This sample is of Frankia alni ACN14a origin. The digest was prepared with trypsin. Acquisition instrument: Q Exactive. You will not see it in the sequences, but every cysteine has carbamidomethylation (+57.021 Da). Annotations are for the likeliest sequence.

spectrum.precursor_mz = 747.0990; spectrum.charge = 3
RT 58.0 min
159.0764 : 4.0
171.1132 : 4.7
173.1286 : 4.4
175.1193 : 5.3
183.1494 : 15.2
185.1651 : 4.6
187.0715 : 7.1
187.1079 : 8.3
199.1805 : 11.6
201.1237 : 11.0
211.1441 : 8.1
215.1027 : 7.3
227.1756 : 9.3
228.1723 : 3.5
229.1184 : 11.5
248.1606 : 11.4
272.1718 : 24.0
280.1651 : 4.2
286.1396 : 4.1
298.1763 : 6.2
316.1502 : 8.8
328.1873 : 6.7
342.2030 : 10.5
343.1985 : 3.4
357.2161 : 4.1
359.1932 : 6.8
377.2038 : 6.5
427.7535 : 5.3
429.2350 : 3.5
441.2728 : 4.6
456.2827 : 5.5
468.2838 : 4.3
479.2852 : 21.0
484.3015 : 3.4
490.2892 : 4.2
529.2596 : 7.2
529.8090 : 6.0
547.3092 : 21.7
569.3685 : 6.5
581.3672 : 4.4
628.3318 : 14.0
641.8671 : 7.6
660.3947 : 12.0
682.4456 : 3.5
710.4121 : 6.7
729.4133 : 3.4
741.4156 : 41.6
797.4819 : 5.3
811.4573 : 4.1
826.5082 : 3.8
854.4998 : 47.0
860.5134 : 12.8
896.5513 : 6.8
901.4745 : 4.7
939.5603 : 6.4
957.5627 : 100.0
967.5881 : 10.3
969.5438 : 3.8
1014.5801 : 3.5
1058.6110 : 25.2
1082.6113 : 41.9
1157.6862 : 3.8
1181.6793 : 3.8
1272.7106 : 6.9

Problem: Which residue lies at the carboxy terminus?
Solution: Lysine (K)

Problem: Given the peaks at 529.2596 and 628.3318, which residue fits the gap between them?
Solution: They sit 99.0722 apart, and that matches valine (V) (residue mass 99.0684).

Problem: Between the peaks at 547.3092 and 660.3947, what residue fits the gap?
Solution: They sit 113.0855 apart, and that matches leucine or isoleucine (L/I) (residue mass 113.0841).

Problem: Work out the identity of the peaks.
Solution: 248.1606 (y2), 377.2038 (y3), 490.2892 (y4), 547.3092 (y5), 660.3947 (y6), 860.5134 (y8), 957.5627 (y9), 479.2852 (y9^2), 1058.6110 (y10), 529.8090 (y10^2), 1157.6862 (y11), 1272.7106 (y12), 187.0715 (b2), 286.1396 (b3), 529.2596 (b5), 628.3318 (b6), 741.4156 (b7), 854.4998 (b8), 427.7535 (b8^2), 967.5881 (b9), 1082.6113 (b10), 1181.6793 (b11), 641.8671 (b12^2), 359.1932 (y3-H2O), 729.4133 (y7-H2O), 939.5603 (y9-H2O), 797.4819 (y15-H2O^2), 159.0764 (a2), 826.5082 (a8), 171.1132 (int. LG), 173.1286 (int. VT-CO), 183.1494 (int. PL-CO), 187.1079 (int. DV-CO), 199.1805 (int. LL-CO), 201.1237 (int. VT), 211.1441 (int. PL), 215.1027 (int. DV), 227.1756 (int. LL), 228.1723 (int. VK), 229.1184 (int. EV), 280.1651 (int. VTP-H2O), 298.1763 (int. VTP), 316.1502 (int. DVT), 328.1873 (int. DVL), 342.2030 (int. LLD), 343.1985 (int. VKD), 357.2161 (int. EVK), 429.2350 (int. LDVT), 441.2728 (int. DVLL), 456.2827 (int. KDVL), 468.2838 (int. PLSLG), 581.3672 (int. PLSLGI)

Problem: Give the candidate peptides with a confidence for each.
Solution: GEVKDVLLLDVTPLSLGIETK (0.99)

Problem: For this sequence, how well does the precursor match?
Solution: Using the theoretical m/z of 747.0980, one obtains an error of +1.3 ppm.